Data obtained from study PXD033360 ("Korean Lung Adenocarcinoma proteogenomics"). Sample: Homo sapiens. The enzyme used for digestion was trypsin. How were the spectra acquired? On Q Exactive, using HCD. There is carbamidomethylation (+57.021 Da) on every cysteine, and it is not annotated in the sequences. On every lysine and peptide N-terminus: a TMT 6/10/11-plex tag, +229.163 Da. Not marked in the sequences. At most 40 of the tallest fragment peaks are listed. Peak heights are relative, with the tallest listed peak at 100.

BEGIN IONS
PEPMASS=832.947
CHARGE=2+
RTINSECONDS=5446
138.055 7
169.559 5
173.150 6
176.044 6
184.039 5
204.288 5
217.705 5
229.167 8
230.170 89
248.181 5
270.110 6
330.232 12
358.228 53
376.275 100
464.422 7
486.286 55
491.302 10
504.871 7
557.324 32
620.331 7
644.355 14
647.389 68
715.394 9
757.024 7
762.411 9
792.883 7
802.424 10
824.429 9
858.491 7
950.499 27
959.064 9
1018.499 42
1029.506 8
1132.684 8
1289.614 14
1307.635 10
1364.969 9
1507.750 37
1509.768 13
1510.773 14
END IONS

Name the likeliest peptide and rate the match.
{"QQASASTDGVDK": "confident, 99%"}

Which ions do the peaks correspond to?
376.28 y1, 230.17 cleaved tag, 647.39 y4, 486.29 b2, 358.23 b1, 1018.50 b8, 557.32 b3, 950.50 y7, 1289.61 b11, 644.36 b4, 330.23 a1, 802.42 b6, 491.30 y2, 824.43 parent-NH3 2+, 715.39 b5, 762.41 y5